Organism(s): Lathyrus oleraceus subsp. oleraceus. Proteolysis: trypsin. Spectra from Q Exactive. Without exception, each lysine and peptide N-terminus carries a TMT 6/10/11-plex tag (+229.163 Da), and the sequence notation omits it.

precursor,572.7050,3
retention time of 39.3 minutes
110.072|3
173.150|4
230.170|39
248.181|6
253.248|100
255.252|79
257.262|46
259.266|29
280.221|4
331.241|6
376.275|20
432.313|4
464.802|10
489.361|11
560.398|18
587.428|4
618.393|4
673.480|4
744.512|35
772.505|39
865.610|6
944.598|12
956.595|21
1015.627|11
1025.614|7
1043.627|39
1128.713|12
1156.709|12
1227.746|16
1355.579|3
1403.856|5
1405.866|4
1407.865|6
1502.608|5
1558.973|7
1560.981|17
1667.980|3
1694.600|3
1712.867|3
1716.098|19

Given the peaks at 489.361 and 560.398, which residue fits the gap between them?
The gap comes to 71.037. The residue that fits is alanine (A), residue mass 71.037.

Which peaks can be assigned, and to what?
376.28 -> y1+ +K | 489.36 -> y2+ +L | 560.40 -> y3+ +A | 673.48 -> y4+ +L | 944.60 -> y7+ +PSS | 587.43 -> b1+ +K | 772.51 -> b3+ +GQ | 956.60 -> b5+ +PS | 1043.63 -> b6+ +S | 1156.71 -> b7+ +L | 1227.75 -> b8+ +A | 1025.61 -> b6-H2O+ | 744.51 -> a3+ | 1015.63 -> a6+ | 1128.71 -> a7+ | 1716.10 -> p+ | 230.17 -> whole tag

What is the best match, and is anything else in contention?
#1 KGQPSSLALK (confidence 0.99)

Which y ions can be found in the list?
y1, y2, y3, y4 and y7.

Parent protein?
Protein FATTY ACID EXPORT 3, chloroplastic (KIW84_033921, A0A9D4XY60, Pisum sativum), residues 240 to 249 (shared; other genes: 1).

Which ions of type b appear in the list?
b1, b3, b5, b6, b7 and b8.